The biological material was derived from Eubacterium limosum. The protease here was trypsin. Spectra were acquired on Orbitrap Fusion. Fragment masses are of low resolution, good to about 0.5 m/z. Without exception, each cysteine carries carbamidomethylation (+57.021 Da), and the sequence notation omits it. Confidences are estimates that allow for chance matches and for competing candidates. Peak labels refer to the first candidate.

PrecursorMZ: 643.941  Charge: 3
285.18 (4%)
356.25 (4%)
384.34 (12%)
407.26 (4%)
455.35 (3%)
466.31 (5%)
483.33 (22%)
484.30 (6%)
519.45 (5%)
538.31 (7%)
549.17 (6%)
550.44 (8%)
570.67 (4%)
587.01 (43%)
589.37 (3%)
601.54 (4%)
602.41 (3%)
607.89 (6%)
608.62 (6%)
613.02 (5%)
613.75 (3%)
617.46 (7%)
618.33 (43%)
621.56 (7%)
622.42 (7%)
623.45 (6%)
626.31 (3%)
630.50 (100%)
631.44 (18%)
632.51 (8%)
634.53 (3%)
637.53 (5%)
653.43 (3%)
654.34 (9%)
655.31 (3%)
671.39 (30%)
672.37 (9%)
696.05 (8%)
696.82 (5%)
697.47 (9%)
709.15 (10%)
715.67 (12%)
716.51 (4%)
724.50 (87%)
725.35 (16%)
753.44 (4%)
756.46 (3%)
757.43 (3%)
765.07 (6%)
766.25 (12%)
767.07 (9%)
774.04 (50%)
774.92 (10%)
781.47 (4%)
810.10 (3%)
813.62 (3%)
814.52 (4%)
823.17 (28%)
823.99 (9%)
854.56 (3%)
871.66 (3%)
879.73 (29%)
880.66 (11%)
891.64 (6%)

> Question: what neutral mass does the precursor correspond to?
1928.801 Da, i.e. (m/z − 1.00728) × 3.

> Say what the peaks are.
538.31 y4+; 781.47 y6+ +NE; 550.44 y9++ +CTG; 630.50 y10++ +C; 724.50 y12++ +GM; 774.04 y13++ +V; 823.17 y14++ +V; 285.18 b3+ +GIN; 384.34 b4+ +V; 483.33 b5+ +V; 671.39 b7+ +GM; 654.34 b7-NH3+; 484.30 b5+ M+1; 655.31 b7-NH3+ M+1; 672.37 b7+ M+1

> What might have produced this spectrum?
* GINVVGMCCTGNEMTMR, probability 99%

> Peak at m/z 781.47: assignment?
Peak at m/z 781.47, assigned y6+: the last 6 residues (NEMTMR), charge 1+.

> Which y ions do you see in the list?
y4, y6, y9, y10, y12, y13 and y14.